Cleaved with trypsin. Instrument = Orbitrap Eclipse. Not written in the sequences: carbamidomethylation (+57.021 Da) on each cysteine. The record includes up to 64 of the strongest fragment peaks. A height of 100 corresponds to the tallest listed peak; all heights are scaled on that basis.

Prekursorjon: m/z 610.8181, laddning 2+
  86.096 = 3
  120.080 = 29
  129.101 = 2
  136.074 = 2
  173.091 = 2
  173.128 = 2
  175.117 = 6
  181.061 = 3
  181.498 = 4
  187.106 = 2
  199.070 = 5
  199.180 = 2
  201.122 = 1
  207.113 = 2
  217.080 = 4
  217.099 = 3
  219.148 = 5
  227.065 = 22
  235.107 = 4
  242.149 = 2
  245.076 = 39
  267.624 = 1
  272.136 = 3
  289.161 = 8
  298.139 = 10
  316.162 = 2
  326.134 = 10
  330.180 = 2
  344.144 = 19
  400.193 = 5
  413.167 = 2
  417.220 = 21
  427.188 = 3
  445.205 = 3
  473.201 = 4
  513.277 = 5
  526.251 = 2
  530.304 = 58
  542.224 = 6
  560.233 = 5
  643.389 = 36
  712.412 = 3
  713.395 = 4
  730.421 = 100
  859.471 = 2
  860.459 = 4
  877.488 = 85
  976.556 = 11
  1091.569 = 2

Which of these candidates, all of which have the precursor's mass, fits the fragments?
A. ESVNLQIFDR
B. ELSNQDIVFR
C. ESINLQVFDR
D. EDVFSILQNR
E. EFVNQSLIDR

D, i.e. EDVFSILQNR.

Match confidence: almost certain
Labelled peaks: 730.42 y6; 877.49 y7; 530.30 y4; 245.08 b2; 643.39 y5; 120.08 imm. F; 227.07 b2-H2O; 417.22 y3; 344.14 b3; 976.56 y8; 326.13 b3-H2O; 289.16 y2; 175.12 y1; 400.19 y3-NH3; 560.23 b5-H2O; 513.28 y4-NH3; 713.40 y6-NH3; 217.08 a2; 473.20 b4-H2O; 235.11 internal FS; 860.46 y7-NH3; 272.14 y2-NH3; 712.41 y6-H2O; 86.10 imm. L/I; 859.47 y7-H2O; 173.13 internal SI-CO; 207.11 internal FS-CO; 1091.57 y9; 242.15 internal LQ; 201.12 internal SI